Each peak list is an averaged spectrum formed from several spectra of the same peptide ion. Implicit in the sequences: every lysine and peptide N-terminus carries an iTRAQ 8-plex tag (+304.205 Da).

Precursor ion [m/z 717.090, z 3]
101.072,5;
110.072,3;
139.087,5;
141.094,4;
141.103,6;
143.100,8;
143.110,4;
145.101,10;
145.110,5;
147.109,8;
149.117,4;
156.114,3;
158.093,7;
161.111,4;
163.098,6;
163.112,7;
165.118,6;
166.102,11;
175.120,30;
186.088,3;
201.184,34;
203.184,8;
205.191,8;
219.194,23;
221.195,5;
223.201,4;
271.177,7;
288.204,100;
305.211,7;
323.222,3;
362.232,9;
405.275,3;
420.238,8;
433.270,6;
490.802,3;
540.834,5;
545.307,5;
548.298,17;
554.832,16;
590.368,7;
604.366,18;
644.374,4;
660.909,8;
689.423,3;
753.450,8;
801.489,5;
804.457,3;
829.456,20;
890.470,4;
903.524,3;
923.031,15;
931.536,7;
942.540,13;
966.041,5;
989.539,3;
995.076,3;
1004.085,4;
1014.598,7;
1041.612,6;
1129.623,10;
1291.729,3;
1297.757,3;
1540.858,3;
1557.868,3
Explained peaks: 175.120 (y1) | 288.204 (y2) | 545.307 (y5) | 644.374 (y6) | 829.456 (y8) | 942.540 (y9) | 1041.612 (y10) | 801.489 (y12++) | 362.232 (b1) | 433.270 (b2) | 548.298 (b3) | 490.802 (b4++) | 554.832 (b5++) | 604.366 (b6++) | 660.909 (b7++) | 689.423 (b8++) | 753.450 (b9++) | 931.536 (b13++) | 158.093 (y1-NH3) | 271.177 (y2-NH3) | 923.031 (b13-NH3++) | 405.275 (a2) | 186.088 (int. GQ) | 101.072 (imm. Q) | 305.211 (whole tag)
Top hit: GADKQVIGQVAADLR
Posterior probability: 0.99
Molecular formula: C79[13C]14H161N27[15N]2O28 | Calculated monoisotopic mass: 2148.2476 Da | From protein: Large ribosomal subunit protein uL6 (rplF, P0AG55) | Residues: 135-149 | Species: Escherichia coli | Order taken from the database: A11-D13

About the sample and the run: The sample is from Escherichia coli. The method of fragmentation was HCD.